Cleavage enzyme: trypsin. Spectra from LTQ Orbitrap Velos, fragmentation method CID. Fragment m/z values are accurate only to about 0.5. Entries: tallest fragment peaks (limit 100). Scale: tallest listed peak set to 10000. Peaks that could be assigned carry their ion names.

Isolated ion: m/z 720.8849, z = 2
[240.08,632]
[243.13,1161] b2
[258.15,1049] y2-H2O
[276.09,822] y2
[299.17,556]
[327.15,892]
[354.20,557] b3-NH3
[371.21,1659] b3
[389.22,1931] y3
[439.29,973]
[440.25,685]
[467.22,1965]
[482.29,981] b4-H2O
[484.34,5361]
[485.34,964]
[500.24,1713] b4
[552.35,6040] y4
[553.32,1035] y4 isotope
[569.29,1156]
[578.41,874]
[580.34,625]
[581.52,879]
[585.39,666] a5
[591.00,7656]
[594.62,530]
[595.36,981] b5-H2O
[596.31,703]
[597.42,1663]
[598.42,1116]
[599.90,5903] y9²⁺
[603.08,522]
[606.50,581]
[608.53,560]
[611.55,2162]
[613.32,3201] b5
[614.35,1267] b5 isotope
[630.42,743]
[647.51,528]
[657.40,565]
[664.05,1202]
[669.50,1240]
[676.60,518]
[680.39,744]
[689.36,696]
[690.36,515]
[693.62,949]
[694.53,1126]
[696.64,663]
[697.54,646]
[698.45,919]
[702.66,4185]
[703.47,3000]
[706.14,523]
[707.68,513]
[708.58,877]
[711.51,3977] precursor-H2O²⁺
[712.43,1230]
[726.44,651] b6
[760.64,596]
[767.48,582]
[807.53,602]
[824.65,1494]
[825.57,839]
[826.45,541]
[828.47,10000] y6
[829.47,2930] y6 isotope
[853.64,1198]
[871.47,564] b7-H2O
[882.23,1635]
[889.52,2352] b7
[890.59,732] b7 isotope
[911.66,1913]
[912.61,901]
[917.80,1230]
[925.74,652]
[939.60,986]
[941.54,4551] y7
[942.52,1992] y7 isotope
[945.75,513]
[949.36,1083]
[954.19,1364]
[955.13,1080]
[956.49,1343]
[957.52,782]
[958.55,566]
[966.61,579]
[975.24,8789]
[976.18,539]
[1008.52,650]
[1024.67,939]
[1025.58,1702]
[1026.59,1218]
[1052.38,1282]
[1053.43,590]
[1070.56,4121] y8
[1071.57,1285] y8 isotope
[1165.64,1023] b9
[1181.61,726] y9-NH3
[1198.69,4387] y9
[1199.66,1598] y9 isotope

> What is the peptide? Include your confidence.
LEQELIYYIEK, 99%

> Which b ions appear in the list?
b2, b3, b4, b5, b6, b7 and b9.

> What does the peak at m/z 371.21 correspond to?
At m/z 371.21: b3, corresponding to the first 3 residues (LEQ), charge 1+.

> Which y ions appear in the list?
y2, y3, y4, y6, y7, y8 and y9.